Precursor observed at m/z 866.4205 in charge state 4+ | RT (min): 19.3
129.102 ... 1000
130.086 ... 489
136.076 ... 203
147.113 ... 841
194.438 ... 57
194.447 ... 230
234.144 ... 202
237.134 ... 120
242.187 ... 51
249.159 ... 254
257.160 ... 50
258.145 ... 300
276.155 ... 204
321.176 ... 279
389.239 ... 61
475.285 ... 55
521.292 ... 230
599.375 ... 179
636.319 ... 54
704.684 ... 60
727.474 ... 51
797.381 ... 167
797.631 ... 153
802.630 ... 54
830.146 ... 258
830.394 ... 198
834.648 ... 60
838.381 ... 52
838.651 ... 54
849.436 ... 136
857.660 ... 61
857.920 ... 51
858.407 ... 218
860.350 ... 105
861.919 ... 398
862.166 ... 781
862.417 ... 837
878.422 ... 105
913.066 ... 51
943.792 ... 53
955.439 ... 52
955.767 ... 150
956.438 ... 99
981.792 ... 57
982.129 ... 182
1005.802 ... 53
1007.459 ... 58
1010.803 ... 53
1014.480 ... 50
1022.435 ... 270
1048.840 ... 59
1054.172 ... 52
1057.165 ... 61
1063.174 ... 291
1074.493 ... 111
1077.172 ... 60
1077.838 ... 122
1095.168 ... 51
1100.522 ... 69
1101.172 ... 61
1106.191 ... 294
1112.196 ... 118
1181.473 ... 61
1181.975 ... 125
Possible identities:
1. KFIMEERTRMRMMKAC[+57.0215]LQ[+0.9840]VRYDDYYK (very low, 35%)
2. KFIMEERTRMRMMKAC[+57.0215]LQVRYDDYYK via the M+1 peak (very low, 20%)
Observed mass: 3461.653 Da
Matched peaks, taking the likeliest candidate:
y1-H2O	129.102
y1	147.113
b13-NH3²⁺	862.417
parent-NH3⁴⁺	862.166
y1-NH3	130.086
y13²⁺	861.919
b25³⁺	1106.191
y24³⁺	1063.174
immonium Y	136.076
y22³⁺+i	982.129
y24⁴⁺	797.631
y25³⁺	1112.196
y22³⁺	981.792

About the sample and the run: Organism of origin: Homo sapiens. Precursor fragmentation: HCD.